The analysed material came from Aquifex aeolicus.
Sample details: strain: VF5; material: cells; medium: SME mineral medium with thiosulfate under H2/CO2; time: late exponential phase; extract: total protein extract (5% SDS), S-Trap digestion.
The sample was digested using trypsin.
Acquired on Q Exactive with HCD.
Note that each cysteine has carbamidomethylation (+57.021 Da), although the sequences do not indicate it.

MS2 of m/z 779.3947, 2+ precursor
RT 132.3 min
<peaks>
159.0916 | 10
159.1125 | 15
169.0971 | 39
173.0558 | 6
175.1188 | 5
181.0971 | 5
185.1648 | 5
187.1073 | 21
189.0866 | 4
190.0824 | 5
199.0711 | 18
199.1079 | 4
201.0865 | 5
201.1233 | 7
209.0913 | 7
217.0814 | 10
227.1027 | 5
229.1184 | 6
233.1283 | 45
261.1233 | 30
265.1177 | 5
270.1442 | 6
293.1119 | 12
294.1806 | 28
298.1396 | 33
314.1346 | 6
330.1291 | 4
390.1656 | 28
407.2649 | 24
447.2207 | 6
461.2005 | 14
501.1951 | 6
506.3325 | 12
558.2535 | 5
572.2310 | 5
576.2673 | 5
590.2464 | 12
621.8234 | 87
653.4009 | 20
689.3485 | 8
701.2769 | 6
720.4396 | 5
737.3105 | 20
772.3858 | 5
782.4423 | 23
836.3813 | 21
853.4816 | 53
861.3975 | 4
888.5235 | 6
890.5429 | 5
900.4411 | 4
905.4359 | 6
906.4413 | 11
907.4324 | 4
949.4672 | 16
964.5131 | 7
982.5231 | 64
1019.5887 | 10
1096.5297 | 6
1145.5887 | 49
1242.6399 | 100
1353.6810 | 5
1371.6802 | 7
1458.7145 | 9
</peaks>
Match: VSEPYEAEFVLFK
Certainty: very high, 99%
Mods: none; Calculated mass: 1556.7763 Da; Mass error: -0.9 ppm; Cleavages seen: 11 of 12; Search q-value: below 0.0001
Fragment ions:
159.1125	a2
169.0971	b2-H2O
187.1073	b2
189.0866	internal SE-CO
199.0711	internal SE-H2O
199.1079	internal EP-CO
201.0865	internal EA
209.0913	internal EP-H2O
217.0814	internal SE
227.1027	internal EP
233.1283	internal PY-CO
261.1233	internal PY
265.1177	internal YE-CO
293.1119	internal YE
294.1806	y2
298.1396	b3-H2O
314.1346	internal SEP
330.1291	internal EAE
390.1656	internal EPY
407.2649	y3
447.2207	internal AEFV
461.2005	internal PYEA
506.3325	y4
558.2535	b5-H2O
576.2673	b5
590.2464	internal PYEAE
621.8234	y10^2+
653.4009	y5
737.3105	internal PYEAEF
782.4423	y6
853.4816	y7
964.5131	y8-H2O
982.5231	y8
1145.5887	y9
1242.6399	y10
1353.6810	y11-H2O
1371.6802	y11
1458.7145	y12